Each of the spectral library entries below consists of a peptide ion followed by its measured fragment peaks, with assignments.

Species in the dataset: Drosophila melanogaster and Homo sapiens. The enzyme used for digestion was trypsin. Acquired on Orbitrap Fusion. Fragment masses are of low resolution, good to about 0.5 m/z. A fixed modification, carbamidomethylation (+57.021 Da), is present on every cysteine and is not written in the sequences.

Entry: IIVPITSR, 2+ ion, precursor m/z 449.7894
120.4 : 4
129.4 : 2
136.4 : 4
157.4 : 1
158.4 : 1
159.3 : 1
169.4 : 2
175.4 : 6 = y1
183.4 : 7
184.4 : 1
185.4 : 2
189.3 : 1
197.4 : 2
199.4 : 60 = a2
200.3 : 6
207.3 : 2
211.3 : 5
226.5 : 2
227.3 : 59 = b2
228.2 : 6
245.3 : 1
262.3 : 1
275.3 : 1
278.3 : 1
281.4 : 1
287.4 : 36 = y5^2
288.4 : 1
312.3 : 2
326.4 : 2 = b3
336.9 : 5 = y6^2
346.3 : 4 = y3-NH3
363.3 : 11 = y3
364.2 : 1 = y3+i
374.3 : 1
461.7 : 2
462.5 : 1
476.3 : 9 = y4
477.3 : 2 = y4+i
484.5 : 2
513.3 : 1
526.5 : 1
529.3 : 2
552.3 : 1
555.3 : 3 = y5-H2O
556.3 : 6 = y5-NH3
557.3 : 1 = y5-NH3+i
573.3 : 100 = y5
574.2 : 27 = y5+i
575.3 : 1
599.9 : 1
654.3 : 2
655.3 : 2 = y6-NH3
665.3 : 2
672.3 : 46 = y6
673.3 : 16 = y6+i
682.4 : 1
736.3 : 1
785.4 : 6 = y7
786.3 : 3 = y7+i
Estimated probability: 99%

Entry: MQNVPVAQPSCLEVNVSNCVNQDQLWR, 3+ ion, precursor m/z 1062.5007
169.1 : 11
175.1 : 50 = y1
186.1 : 20
197.1 : 13
214.1 : 18
243.1 : 19
244.1 : 15
260.1 : 77 = b2
261.1 : 11
268.1 : 13
271.1 : 10
283.0 : 8
325.1 : 10
342.1 : 16
343.1 : 9
345.0 : 13
357.1 : 8 = b3-NH3
361.2 : 58 = y2
362.1 : 17 = y2+i
370.1 : 23
371.0 : 15
374.1 : 100 = b3
375.1 : 21 = b3+i
388.1 : 9
396.2 : 36
397.2 : 12
428.1 : 9
430.1 : 12
445.2 : 56 = a4
446.1 : 13
456.1 : 12 = b4-NH3 or y3-H2O
458.1 : 11
473.1 : 74 = b4
474.1 : 51
475.2 : 17
527.2 : 9
533.2 : 9
544.2 : 12
570.1 : 11 = b5
584.2 : 11 = y4-H2O
587.2 : 36
588.1 : 8
602.3 : 44 = y4
603.2 : 9 = y4+i
609.5 : 8
613.2 : 28
614.2 : 27
615.2 : 11
627.3 : 14
629.2 : 11
634.2 : 12
655.2 : 13
658.3 : 11
669.2 : 11 = b6
686.3 : 23
687.2 : 9
698.2 : 9
717.3 : 27 = y5
718.3 : 15 = y5+i
723.3 : 10 = b7-NH3
724.1 : 10
740.2 : 20 = b7
741.3 : 19
742.3 : 9
769.2 : 13
800.2 : 24
828.4 : 9 = y6-NH3
845.3 : 20 = y6
846.3 : 14
851.3 : 20 = b8-NH3
853.3 : 10
855.4 : 9
868.3 : 69 = b8
869.3 : 27 = b8+i
870.2 : 13
878.0 : 10
899.3 : 15
900.4 : 10
914.3 : 8
942.4 : 14 = y7-NH3
959.3 : 58 = y7
960.4 : 35 = y7+i
961.3 : 11
967.5 : 9
969.5 : 9
982.5 : 13
983.4 : 10
998.9 : 17
1046.3 : 9
1053.6 : 17
1054.7 : 14
1058.4 : 26
1059.4 : 19
1081.4 : 13
1150.7 : 13
1151.4 : 8
1159.6 : 20 = y19^2
1160.5 : 15
1218.5 : 15 = y9
1419.5 : 9 = y11
Estimated probability: 99%

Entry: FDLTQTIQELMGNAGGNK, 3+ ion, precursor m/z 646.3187
120.1 : 18 = imm F
129.1 : 12 = y1-H2O
147.0 : 6 = y1
157.1 : 4
169.0 : 5
185.1 : 4
187.1 : 11
197.1 : 4
215.1 : 9
217.1 : 9
226.0 : 4
229.1 : 5
230.1 : 12
235.0 : 7 = a2
240.0 : 4
241.0 : 5
242.1 : 6
243.1 : 5
245.1 : 4
258.1 : 18
261.1 : 6 = y2
263.1 : 14 = b2
283.1 : 5
300.1 : 5
313.1 : 6
318.1 : 8 = y3
325.2 : 4
340.2 : 7
343.1 : 6
344.4 : 5
354.1 : 5
357.2 : 4
365.8 : 4
371.2 : 8
375.0 : 17 = y4
376.0 : 10
401.0 : 4
412.7 : 4
426.1 : 8
427.1 : 4
437.0 : 4
440.2 : 4
446.2 : 14 = y5
454.2 : 7
455.1 : 4
459.1 : 10 = b4-H2O
460.2 : 4
471.1 : 6
472.2 : 6
477.1 : 12 = b4
529.5 : 4
538.7 : 6 = b9^2
541.3 : 8
542.2 : 6
550.7 : 9 = y11-H2O^2
558.6 : 5
560.2 : 12 = y6
561.0 : 4 = y6+i
572.1 : 4
585.3 : 5
587.1 : 4 = b5-H2O
588.1 : 4
589.1 : 4
599.2 : 4 = y7-H2O
600.2 : 10 = y7-NH3
602.2 : 6
605.2 : 9 = b5
617.2 : 100 = y7
618.2 : 20 = y7+i
619.2 : 5
628.3 : 4
670.1 : 5
671.2 : 5
688.2 : 18 = b6-H2O
689.2 : 8
706.2 : 13 = b6
707.3 : 5 = b6+i
731.2 : 9 = y8-NH3 or y14^2
748.2 : 71 = y8
749.2 : 14 = y8+i
750.1 : 9
783.3 : 5
801.3 : 13 = b7-H2O or b15-H2O^2
802.3 : 5
819.2 : 7 = b7
827.5 : 4
861.3 : 23 = y9
862.3 : 9 = y9+i
876.7 : 6
929.3 : 4 = b8-H2O
947.3 : 5 = b8
990.3 : 14 = y10
991.4 : 8 = y10+i
1058.4 : 8 = b9-H2O
1059.4 : 5
1076.4 : 11 = b9
1077.5 : 5 = b9+i
1101.3 : 7
1102.3 : 4
1118.4 : 9 = y11
Estimated probability: 99%